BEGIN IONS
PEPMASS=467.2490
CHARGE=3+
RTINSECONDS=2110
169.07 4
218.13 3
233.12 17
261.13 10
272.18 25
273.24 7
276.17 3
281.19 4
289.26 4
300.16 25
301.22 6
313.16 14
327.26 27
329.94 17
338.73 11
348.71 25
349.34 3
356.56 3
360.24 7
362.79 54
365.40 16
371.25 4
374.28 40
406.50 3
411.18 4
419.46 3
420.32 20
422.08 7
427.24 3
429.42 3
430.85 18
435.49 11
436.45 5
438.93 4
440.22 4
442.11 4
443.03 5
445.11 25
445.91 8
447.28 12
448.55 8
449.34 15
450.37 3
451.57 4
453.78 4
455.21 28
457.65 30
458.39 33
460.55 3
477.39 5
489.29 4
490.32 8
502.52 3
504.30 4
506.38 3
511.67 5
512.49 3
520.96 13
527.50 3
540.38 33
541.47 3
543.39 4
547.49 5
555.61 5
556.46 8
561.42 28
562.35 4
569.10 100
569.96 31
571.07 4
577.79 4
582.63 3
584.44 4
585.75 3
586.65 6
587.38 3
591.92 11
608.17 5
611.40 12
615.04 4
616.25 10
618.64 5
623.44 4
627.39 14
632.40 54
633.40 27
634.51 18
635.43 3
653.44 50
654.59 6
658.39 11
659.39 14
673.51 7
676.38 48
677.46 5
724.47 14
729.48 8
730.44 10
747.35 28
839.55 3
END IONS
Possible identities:
* AHFALLADNSAAAK (0.99)
Modified residues: none
Elemental formula: C62H98N18O19
Mass error: -0.3 ppm
Matched intensity: 41%
Backbone bonds with an ion: 10 of 13
Measured neutral mass: 1398.725 Da
Fragment assignments: y2 = 218.13 | y3-NH3 = 272.18 | y3 = 289.26 | b6++ = 327.26 | y7++ = 338.73 | y4 = 360.24 | b7++ = 362.79 | y8++ = 374.28 | b8++ = 420.32 | b4 = 427.24 | y9++ = 430.85 | y5 = 447.28 | b10++ = 520.96 | b5 = 540.38 | b5 13C = 541.47 | y6-H2O = 543.39 | b11++ = 556.46 | y6 = 561.42 | y6 13C = 562.35 | b12++ = 591.92 | b13++ = 627.39 | b6 = 653.44 | b6 13C = 654.59 | y7-H2O = 658.39 | y7-NH3 = 659.39 | y7 = 676.38 | y7 13C = 677.46 | b7 = 724.47 | y8 = 747.35 | b8 = 839.55

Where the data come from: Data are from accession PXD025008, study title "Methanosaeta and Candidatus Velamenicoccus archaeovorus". Sample conditions: run type: fraction series; organism: Methanosaeta and Candidatus Velamenicoccus archaeovorus (enrichment culture); material: cells; medium: methanogenic medium with limonene as carbon source; fraction: gel slice 10. Digestion: trypsin. How were the spectra acquired? On LTQ Orbitrap Velos, using CID. The fragment scans are low resolution (about ±0.5 m/z).